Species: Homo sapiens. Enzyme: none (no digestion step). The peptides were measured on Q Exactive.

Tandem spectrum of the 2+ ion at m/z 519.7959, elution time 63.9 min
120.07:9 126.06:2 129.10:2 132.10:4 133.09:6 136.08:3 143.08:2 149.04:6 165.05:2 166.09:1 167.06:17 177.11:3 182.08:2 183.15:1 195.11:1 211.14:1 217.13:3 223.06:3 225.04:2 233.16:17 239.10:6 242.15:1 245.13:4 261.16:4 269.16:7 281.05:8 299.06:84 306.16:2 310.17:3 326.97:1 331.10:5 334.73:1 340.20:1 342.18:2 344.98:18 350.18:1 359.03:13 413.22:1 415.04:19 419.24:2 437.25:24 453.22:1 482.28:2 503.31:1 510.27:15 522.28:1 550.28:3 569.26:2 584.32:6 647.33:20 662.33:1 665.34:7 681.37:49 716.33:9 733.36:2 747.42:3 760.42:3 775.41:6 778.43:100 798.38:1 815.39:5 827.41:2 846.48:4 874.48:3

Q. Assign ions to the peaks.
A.
132.10	y1 +L
269.16	y2 +H
340.20	y3 +A
437.25	y4 +P
584.32	y5 +F
681.37	y6 +P
778.43	y7 +P
261.16	b2 +FL
419.24	y4-H2O
233.16	a2
306.16	int PAH
342.18	int PPF
413.22	int PFPA
453.22	int FPAH
510.27	int PPFPA
550.28	int PFPAH
647.33	int PPFPAH

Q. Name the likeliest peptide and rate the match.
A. FLPPFPAHL, probability 99%

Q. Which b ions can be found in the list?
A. b2.

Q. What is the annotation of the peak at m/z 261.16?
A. The ion b2 gives the peak at m/z 261.16; it corresponds to the first 2 residues (FL), charge 1+.

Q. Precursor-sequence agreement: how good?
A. The computed m/z is 519.7922; the error is therefore +7.1 ppm.

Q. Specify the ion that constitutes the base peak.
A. Peak m/z 778.43 -> y7: the last 7 residues (PPFPAHL), charge 1+.